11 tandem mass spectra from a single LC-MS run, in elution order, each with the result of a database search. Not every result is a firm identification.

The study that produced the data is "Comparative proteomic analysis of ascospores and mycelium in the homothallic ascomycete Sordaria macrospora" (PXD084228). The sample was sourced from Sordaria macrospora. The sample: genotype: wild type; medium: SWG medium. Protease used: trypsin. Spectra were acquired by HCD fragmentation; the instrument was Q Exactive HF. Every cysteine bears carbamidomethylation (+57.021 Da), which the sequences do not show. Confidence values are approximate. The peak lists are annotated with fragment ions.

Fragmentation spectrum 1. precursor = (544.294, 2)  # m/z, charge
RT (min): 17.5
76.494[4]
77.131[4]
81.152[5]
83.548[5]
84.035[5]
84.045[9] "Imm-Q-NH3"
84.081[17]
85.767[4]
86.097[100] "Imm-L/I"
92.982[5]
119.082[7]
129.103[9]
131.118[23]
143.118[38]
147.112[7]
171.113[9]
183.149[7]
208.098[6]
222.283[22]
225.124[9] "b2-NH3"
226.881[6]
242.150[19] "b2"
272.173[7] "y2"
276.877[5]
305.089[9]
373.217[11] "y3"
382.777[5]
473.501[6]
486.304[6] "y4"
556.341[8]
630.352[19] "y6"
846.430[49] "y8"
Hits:
1. IQTDGSITPR | 99%
Share of listed intensity explained: 51%
From protein: DNA-directed RNA polymerase RBP11-like dimerisation domain-containing protein (SMACR_02632, A0A8S9A5K0)
Organism: Sordaria macrospora
Stretches of unproven order: I1-Q2, T3-D4, G5-S6, P9-R10

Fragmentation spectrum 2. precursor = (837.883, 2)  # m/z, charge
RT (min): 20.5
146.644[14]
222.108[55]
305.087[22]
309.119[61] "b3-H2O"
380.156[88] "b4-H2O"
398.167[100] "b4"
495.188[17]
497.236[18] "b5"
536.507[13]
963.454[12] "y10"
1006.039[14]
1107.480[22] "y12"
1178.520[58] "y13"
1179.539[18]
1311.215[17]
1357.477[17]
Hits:
1. (-17.03)-QQSAVAGSGTGVDDASNK | 60%

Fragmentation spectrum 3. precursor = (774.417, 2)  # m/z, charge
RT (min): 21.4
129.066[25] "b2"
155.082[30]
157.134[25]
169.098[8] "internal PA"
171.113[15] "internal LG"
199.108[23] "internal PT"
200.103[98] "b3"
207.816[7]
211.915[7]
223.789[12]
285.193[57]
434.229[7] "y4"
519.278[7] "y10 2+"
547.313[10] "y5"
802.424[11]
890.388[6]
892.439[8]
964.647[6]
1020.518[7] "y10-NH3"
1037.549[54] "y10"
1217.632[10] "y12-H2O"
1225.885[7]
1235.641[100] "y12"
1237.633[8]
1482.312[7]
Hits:
1. AGAIPTPANAHLGTEK | 90%
Share of listed intensity explained: 65%
From protein: Uncharacterized protein (SMACR_04724, A0A8S8ZL00)
Organism: Sordaria macrospora
Stretches of unproven order: A1-G2, P5-T6, P7-H11, G13-K16

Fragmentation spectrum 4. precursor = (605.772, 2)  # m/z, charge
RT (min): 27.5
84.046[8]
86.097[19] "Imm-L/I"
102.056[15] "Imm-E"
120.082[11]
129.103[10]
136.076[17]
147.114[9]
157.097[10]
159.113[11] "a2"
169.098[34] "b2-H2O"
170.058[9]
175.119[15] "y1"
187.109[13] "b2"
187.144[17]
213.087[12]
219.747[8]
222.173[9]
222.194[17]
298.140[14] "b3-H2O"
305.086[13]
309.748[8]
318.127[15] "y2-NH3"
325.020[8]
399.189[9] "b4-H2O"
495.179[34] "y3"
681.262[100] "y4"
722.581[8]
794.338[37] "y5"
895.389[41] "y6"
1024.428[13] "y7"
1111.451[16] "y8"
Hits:
1. VSETIWCCR | 99%
Share of listed intensity explained: 69%
From protein: Proteasome subunit beta (SMACR_08650, A0A8S8ZKE0)
Organism: Sordaria macrospora
Stretches of unproven order: none

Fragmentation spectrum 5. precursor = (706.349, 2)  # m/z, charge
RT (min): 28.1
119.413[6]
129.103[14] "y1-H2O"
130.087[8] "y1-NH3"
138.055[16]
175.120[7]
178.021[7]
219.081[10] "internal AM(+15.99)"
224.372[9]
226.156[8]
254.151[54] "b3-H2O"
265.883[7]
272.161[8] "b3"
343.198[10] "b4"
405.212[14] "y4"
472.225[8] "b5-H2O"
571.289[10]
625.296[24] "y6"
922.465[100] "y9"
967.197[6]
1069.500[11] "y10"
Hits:
1. GTLAM(+15.99)PSIGYGSNK | 90%
Share of listed intensity explained: 78%
From protein: 60S ribosomal protein L32 (SMACR_01898, A0A8S9A0Z9)
Organism: Sordaria macrospora
Stretches of unproven order: G1-L3, P6-I8, G9-Y10, G11-K14

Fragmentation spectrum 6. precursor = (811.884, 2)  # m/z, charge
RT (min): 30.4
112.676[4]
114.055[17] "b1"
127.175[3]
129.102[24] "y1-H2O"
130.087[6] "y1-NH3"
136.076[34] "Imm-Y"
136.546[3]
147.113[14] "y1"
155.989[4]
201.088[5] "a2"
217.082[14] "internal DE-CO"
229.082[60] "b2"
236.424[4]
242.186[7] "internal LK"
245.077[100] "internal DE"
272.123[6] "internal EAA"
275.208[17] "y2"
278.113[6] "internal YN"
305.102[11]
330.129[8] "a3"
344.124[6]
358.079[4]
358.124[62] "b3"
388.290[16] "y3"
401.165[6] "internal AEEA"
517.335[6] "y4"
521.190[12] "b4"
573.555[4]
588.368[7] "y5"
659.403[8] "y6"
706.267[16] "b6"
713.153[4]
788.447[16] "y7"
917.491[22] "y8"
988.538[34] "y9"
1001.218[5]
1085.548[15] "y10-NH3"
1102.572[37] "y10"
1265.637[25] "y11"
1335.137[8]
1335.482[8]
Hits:
1. (+42.01)-ADEYNAEEAAELKK | 99%
Share of listed intensity explained: 90%
From protein: 40S ribosomal protein S15 (SMACR_00248, A0A8S9A7A4)
Organism: Sordaria macrospora
Stretches of unproven order: none

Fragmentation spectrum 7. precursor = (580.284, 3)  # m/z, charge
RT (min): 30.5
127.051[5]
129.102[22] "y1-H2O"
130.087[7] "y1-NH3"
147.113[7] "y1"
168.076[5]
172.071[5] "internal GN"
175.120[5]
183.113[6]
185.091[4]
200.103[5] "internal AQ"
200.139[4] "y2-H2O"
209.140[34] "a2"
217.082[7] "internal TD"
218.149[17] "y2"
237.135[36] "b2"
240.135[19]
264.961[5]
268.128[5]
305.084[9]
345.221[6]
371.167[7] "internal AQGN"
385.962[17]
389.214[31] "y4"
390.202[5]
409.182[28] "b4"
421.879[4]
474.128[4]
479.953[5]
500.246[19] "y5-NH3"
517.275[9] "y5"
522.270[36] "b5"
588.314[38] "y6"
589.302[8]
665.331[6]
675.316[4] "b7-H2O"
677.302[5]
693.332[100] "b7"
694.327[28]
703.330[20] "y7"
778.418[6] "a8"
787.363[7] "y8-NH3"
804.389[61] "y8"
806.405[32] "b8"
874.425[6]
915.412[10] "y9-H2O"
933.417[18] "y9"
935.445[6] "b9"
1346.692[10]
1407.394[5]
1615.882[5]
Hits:
1. HVGDLGNLETDAQGNAK | 99%
Share of listed intensity explained: 76%
From protein: Superoxide dismutase [Cu-Zn] (SMACR_05035, A0A8S9A5J0)
Organism: Sordaria macrospora
Stretches of unproven order: H1-V2, G3-D4, G6-N7, G14-N15

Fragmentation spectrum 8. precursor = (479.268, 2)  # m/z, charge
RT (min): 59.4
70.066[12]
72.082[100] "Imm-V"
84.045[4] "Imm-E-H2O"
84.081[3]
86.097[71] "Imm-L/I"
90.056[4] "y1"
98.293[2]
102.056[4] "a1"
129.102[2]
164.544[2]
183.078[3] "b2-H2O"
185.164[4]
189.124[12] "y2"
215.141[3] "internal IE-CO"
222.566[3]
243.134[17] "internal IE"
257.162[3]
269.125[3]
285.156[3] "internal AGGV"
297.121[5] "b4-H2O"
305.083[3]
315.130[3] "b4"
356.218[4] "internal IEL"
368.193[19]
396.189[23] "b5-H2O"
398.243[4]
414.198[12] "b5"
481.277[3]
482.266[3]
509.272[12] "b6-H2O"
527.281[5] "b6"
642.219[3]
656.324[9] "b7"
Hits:
1. EAGGVIELVA | 99%
Share of listed intensity explained: 81%
From protein: Large ribosomal subunit protein uL15 (SMACR_02651, A0A8S9A377)
Organism: Sordaria macrospora
Stretches of unproven order: E1-G4

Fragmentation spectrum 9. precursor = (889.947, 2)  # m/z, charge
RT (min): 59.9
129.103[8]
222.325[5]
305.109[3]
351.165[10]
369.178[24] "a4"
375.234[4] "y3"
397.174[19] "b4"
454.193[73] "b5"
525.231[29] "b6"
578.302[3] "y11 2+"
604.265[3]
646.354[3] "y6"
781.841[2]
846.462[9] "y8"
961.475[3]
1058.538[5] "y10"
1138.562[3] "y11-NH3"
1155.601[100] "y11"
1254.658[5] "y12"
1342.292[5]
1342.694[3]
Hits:
1. (-17.03)-QEGVGAVPPDSLAAESIR | 90%
Share of listed intensity explained: 87%
From protein: Uncharacterized protein (SMACR_06294, A0A8S9A3K9)
Organism: Sordaria macrospora
Stretches of unproven order: Q1-V4, P9-D10, S11-L12, A13-E15, S16-R18

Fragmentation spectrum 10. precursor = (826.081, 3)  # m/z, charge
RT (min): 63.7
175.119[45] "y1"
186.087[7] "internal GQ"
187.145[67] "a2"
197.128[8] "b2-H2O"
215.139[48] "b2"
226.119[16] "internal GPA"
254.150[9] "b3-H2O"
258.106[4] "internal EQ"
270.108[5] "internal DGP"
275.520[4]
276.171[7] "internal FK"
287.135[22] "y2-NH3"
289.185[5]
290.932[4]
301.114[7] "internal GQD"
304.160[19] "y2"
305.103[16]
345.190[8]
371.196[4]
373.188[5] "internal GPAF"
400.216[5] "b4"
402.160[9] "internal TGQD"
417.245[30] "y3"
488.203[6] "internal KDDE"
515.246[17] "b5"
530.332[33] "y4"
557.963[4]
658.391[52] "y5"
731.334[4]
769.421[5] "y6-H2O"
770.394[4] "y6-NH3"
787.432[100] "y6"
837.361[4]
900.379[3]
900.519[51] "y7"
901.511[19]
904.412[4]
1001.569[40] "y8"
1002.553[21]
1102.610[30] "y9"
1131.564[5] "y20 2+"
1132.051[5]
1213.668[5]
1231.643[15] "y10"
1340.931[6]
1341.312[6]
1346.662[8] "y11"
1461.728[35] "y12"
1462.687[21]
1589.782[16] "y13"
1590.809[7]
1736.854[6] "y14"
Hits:
1. LTGQDGPAFKDDETTIEQLIER | 99%
Share of listed intensity explained: 83%
From protein: DUF1993 domain-containing protein (SMACR_03562, A0A8S9A592)
Organism: Sordaria macrospora
Stretches of unproven order: L1-T2, G3-Q4, G6-A8

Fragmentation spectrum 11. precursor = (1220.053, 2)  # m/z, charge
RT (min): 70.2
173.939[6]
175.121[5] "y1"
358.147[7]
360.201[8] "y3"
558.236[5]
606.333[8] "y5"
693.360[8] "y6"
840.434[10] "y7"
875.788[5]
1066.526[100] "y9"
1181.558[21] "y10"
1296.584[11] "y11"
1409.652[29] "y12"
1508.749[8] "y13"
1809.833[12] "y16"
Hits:
1. SNWGNAGDEVLDDPEFSFVNAR | 99%
Share of listed intensity explained: 91%
From protein: Hyaluronan/mRNA-binding protein domain-containing protein (SMACR_05573, A0A8S8ZAA4)
Organism: Sordaria macrospora
Stretches of unproven order: S1-A6, G7-E9, P14-E15, F18-V19, N20-A21